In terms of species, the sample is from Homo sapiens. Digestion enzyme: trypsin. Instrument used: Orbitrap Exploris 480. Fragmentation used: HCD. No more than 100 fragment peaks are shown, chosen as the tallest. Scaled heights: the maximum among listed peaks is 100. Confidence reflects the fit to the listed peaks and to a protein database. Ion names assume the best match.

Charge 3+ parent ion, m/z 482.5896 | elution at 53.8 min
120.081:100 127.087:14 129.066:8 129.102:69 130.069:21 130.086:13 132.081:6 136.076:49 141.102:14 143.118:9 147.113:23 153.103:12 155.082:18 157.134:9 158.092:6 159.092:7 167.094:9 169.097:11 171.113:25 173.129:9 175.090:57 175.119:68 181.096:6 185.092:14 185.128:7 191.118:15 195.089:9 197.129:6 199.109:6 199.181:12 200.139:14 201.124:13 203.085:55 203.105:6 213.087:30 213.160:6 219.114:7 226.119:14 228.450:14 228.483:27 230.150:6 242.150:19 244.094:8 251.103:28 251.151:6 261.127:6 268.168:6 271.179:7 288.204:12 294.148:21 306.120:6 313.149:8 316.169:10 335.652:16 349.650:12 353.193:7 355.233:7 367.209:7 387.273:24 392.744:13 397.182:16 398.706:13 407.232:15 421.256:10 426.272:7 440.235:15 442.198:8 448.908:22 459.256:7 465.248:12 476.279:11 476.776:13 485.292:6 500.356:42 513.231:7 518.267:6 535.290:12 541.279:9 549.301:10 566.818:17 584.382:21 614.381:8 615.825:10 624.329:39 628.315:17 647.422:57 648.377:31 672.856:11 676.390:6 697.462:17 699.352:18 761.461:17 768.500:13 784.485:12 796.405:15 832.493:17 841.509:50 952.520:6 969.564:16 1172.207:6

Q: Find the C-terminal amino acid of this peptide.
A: That is arginine (R).

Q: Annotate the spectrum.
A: y1 +R = 175.119 | y2 +L = 288.204 | y3 +V = 387.273 | y4 +I = 500.356 | y5 +F = 647.422 | y6 +H = 784.485 | y6²⁺ = 392.744 | y7 +G = 841.509 | y7²⁺ = 421.256 | y8 +Q = 969.564 | y8²⁺ = 485.292 | y9²⁺ +Y = 566.818 | y10²⁺ +D = 624.329 | y11²⁺ +P = 672.856 | y11³⁺ = 448.908 | b2 +TP = 199.109 | y1-NH3 = 158.092 | y2-NH3 = 271.179 | y8-NH3²⁺ = 476.776 | y10-NH3²⁺ = 615.825 | b2-H2O = 181.096 | a2 = 171.113 | imm F = 120.081 | imm Y = 136.076

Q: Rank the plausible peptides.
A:
* TPDYQGHFIVLR, probability 99%